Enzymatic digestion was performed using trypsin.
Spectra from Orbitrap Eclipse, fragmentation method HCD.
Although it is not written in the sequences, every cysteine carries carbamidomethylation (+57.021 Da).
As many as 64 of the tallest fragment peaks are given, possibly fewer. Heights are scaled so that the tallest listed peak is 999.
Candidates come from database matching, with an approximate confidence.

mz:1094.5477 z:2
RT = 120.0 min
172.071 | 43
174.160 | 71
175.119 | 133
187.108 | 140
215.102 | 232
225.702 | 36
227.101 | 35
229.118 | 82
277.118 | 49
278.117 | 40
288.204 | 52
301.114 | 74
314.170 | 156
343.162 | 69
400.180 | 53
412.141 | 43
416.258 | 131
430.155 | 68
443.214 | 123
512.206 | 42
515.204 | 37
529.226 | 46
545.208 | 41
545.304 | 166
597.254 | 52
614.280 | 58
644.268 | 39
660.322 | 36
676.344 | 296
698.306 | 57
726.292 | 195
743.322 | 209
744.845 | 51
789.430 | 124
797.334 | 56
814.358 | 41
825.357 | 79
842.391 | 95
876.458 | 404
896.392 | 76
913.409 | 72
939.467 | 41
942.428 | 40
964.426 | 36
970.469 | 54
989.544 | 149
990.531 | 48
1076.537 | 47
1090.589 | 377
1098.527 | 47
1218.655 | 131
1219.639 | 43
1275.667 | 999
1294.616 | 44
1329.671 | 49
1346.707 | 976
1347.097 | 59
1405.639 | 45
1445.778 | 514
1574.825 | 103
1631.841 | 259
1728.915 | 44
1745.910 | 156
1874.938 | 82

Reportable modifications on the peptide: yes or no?
No, nothing to report.

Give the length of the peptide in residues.
Its length is 20 residues.

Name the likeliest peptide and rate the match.
DVVENGEVAGQTLSLMEQLR [high]

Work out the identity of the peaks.
y11 = 1275.667, y12 = 1346.707, y13 = 1445.778, y7 = 876.458, y9 = 1090.589, y5 = 676.344, y15 = 1631.841, b2 = 215.102, b7 = 743.322, b7-NH3 = 726.292, y4 = 545.304, b3 = 314.170, y16 = 1745.910, y8 = 989.544, a2 = 187.108, y1 = 175.119, y3 = 416.258, y10 = 1218.655, y6 = 789.430, b4 = 443.214, y14 = 1574.825, b8 = 842.391, int VE = 229.118, y17 = 1874.938, b8-NH3 = 825.357, b9-NH3 = 896.392, int ENG = 301.114, int VEN = 343.162, int ENGE = 430.155, b6 = 614.280, int VENG = 400.180, b6-NH3 = 597.254, y2 = 288.204, y12-NH3 = 1329.671, b13-H2O = 1294.616, int NG = 172.071